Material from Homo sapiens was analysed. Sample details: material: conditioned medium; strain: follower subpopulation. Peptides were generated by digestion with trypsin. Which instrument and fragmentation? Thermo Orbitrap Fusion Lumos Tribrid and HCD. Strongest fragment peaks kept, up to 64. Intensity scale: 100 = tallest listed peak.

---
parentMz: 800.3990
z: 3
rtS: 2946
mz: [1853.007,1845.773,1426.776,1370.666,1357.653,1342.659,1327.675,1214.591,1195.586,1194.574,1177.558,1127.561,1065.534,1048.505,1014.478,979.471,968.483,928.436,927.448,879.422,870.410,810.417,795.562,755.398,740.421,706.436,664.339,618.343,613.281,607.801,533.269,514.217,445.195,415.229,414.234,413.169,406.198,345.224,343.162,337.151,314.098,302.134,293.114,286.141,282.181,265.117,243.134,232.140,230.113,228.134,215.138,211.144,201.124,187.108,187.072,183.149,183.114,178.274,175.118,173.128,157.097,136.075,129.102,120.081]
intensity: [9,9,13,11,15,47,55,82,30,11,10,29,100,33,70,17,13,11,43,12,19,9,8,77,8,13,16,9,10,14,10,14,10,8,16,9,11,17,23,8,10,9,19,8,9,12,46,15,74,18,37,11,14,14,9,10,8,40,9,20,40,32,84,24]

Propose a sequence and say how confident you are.
GVADVSIEDSVISLSGDHC(+57.02)IIGR (99%)

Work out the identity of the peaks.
{"129.102": "a2", "157.097": "b2", "173.128": "SI-CO internal", "175.118": "y1", "183.114": "SI-H2O internal", "187.072": "AD internal", "187.108": "VS internal", "201.124": "SI internal", "215.138": "IE-CO internal", "228.134": "b3", "232.140": "y2", "243.134": "IE internal", "286.141": "VAD internal", "302.134": "DVS internal", "343.162": "b4", "345.224": "y3", "445.195": "SIED internal", "607.801": "y11²⁺", "618.343": "y5", "664.339": "y12²⁺", "755.398": "y6", "879.422": "y16²⁺", "927.448": "y8", "1014.478": "y9", "1127.561": "y10", "1214.591": "y11", "1327.675": "y12"}

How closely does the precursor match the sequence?
Calculation gives m/z 800.4006, hence an error of -1.9 ppm.